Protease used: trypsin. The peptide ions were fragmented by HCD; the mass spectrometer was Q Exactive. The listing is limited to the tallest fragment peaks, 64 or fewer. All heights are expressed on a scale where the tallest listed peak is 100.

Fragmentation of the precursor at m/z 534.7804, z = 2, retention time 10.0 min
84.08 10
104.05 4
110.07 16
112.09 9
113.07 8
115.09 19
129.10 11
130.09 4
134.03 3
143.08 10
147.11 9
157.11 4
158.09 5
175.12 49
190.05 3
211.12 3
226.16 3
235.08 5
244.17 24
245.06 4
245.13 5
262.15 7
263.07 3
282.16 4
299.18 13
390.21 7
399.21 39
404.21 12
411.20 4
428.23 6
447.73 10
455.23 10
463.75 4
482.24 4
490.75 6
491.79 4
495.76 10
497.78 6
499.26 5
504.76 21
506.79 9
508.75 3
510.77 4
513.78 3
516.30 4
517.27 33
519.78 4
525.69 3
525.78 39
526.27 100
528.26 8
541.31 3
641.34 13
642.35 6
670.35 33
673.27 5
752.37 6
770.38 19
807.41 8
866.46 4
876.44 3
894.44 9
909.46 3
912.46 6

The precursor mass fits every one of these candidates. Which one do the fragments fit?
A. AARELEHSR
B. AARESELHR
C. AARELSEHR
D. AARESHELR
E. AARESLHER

Best fit: A

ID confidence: 99%
Fragment annotation: 175.12: y1; 262.15: y2; 399.21: y3; 528.26: y4; 641.34: y5; 770.38: y6; 463.75: y7^2+; 499.26: y8^2+; 143.08: b2; 299.18: b3; 428.23: b4; 541.31: b5; 670.35: b6; 807.41: b7; 404.21: b7^2+; 894.44: b8; 447.73: b8^2+; 157.11: y1-H2O; 158.09: y1-NH3; 245.13: y2-NH3; 752.37: y6-H2O; 909.46: y7-NH3; 455.23: y7-NH3^2+; 490.75: y8-NH3^2+; 282.16: b3-NH3; 411.20: b4-NH3; 876.44: b8-H2O; 115.09: a2; 525.78: prec-H2O^2+; 526.27: prec-NH3^2+; 110.07: H immonium; 112.09: R-NH3 immonium